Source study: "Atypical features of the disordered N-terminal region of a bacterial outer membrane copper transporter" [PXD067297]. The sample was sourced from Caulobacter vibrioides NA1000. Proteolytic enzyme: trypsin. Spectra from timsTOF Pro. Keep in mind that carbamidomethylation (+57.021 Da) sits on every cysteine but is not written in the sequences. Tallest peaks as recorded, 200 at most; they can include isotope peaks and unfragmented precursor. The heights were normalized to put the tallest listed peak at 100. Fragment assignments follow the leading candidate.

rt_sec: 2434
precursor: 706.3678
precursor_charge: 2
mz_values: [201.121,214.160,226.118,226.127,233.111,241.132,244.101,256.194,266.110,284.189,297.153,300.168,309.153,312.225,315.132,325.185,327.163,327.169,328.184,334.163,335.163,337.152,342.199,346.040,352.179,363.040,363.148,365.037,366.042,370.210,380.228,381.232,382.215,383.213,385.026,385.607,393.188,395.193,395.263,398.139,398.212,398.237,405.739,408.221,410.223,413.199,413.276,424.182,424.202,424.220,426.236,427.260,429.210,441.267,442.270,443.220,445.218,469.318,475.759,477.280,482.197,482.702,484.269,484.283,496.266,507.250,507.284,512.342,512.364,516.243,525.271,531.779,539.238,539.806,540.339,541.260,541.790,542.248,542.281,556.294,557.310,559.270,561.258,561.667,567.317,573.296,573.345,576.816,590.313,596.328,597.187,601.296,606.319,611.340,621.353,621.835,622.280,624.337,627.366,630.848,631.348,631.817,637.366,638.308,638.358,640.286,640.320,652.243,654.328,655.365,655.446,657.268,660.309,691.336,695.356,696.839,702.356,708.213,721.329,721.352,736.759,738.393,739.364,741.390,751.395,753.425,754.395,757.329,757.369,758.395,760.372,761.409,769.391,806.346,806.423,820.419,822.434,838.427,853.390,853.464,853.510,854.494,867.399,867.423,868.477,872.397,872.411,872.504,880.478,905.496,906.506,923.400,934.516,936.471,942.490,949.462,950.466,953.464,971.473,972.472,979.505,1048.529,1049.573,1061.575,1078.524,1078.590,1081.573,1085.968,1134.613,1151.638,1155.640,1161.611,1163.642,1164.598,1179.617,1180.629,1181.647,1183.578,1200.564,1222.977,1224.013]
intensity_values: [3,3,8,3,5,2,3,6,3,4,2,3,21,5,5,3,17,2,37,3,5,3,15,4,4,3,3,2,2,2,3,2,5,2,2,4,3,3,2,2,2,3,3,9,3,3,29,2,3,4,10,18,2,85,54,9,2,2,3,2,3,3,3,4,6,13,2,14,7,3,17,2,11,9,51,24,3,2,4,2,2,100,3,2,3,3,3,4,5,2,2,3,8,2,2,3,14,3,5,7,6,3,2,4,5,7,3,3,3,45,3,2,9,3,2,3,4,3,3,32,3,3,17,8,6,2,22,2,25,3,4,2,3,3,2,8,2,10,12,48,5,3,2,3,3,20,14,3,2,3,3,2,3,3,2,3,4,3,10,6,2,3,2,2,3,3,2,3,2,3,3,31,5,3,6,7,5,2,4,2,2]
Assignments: 233.111 (y_2); 334.163 (y_3); 559.270 (y_5); 660.309 (y_6); 757.369 (y_7); 872.397 (y_8); 971.473 (y_9); 328.184 (b_3); 441.267 (b_4); 540.339 (b_5); 655.365 (b_6); 853.464 (b_8); 1078.590 (b_10); 1179.617 (b_11); 541.260 (y_5-18); 542.248 (y_5-17); 739.364 (y_7-18); 953.464 (y_9-18); 637.366 (b_6-18); 1161.611 (b_11-18); 413.276 (a_4); 512.342 (a_5); 627.366 (a_6); 201.121 (int TV); 226.118 (int PQ); 309.153 (int TPQ-18); 327.163 (int TPQ); 342.199 (int LDI); 413.199 (int VDPT); 424.220 (int PTPQ); 426.236 (int PQTV); 624.337 (int PTPQTV); 442.270 (b_4 isotope); 972.472 (y_9 isotope); 1180.629 (b_11 isotope)
Matches:
  VLDIVDPTPQTVD 99%
Calculated mass: 1410.7242 Da
Matched intensity: 54%
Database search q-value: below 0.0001
Source protein: Small ribosomal subunit protein uS10 (rpsJ, B8H4D3)
Residues: 73-85
Organism: Caulobacter vibrioides
Measured neutral mass: 1410.721 Da